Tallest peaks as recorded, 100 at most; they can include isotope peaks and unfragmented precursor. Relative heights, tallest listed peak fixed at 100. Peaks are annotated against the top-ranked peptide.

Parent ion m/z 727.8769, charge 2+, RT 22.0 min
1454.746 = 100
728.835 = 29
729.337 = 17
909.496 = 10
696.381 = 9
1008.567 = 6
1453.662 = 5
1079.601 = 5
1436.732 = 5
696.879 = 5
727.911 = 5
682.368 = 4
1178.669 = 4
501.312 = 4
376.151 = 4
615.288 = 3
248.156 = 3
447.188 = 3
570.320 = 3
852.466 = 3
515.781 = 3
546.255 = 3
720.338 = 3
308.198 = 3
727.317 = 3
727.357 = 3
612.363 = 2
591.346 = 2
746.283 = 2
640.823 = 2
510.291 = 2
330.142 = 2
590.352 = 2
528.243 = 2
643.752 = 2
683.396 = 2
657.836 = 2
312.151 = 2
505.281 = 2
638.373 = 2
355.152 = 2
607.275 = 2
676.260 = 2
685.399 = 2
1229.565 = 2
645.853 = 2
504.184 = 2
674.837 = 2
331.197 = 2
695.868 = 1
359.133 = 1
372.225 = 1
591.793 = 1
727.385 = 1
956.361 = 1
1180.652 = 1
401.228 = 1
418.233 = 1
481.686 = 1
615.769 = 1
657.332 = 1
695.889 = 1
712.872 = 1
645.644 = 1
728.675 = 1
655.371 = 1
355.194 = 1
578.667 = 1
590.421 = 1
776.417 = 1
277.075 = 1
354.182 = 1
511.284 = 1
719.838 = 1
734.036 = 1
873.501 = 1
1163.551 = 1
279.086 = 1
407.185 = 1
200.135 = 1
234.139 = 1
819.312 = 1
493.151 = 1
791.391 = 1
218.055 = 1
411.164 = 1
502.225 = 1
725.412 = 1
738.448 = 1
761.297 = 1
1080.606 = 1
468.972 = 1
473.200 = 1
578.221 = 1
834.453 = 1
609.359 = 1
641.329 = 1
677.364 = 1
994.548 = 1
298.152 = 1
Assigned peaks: 510.29 (y4), 609.36 (y5), 909.50 (y8), 1008.57 (y9), 1079.60 (y10), 1178.67 (y11), 376.15 (b3), 447.19 (b4), 546.26 (b5), 591.35 (y5-H2O), 418.23 (y7-NH3++), 312.15 (b3-CH4SO), 528.24 (b5-H2O), 994.55 (b10-CH4SO), 1454.75 (precursor), 1080.61 (y10 isotope)
Shortlist: {"M(ox)EVAVGDKVIYSK": "99%"}
Monoisotopic mass: 1453.7487 Da; Precursor error: -6.5 ppm; Explained intensity: 42%; Backbone bonds with an ion: 6 of 12; Neutral mass: 1453.739 Da

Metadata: The digesting enzyme was trypsin.